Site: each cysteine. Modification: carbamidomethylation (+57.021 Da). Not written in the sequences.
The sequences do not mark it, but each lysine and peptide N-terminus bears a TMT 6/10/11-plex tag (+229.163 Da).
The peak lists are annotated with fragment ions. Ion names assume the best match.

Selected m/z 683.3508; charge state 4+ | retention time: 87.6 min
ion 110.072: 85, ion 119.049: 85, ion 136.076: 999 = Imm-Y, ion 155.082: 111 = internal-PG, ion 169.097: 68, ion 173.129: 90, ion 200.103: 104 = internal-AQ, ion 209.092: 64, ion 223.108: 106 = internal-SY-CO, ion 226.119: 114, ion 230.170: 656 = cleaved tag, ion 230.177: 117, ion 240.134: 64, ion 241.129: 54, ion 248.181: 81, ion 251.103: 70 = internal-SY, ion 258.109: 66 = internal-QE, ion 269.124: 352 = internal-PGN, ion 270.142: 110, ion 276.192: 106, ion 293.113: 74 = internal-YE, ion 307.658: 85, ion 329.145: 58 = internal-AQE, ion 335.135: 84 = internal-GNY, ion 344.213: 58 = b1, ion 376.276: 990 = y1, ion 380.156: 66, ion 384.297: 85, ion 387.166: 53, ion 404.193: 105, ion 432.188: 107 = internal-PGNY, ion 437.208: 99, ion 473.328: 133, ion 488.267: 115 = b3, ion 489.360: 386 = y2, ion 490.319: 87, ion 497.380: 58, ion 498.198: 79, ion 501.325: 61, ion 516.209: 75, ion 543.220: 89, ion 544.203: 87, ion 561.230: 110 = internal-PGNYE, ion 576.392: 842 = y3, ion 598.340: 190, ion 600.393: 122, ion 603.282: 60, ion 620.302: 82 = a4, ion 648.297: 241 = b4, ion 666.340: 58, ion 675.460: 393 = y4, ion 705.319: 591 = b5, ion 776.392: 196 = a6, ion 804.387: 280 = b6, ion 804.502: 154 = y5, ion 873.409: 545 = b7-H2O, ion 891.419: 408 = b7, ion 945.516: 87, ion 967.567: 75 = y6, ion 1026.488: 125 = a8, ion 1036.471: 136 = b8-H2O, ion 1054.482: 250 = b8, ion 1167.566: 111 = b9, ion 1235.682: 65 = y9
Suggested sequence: NGSCGVSYIAQEPGNYEVSIK
Estimated confidence: 99%
Modifications: only the fixed ones; Matched intensity: 77%; Bond coverage: 15 of 20; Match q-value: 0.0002; Protein: Filamin-B (FLNB, O75369); Precursor neutral mass: 2729.374 Da; Order not fixed by the main ion series: G2-S3, A10-E12, P13-N15

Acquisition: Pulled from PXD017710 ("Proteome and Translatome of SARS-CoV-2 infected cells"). Sampled organism(s): Homo sapiens. The sample: run type: fraction series; material: cells; fraction: 4. The sample was digested using trypsin. These are HCD spectra acquired on Q Exactive HF.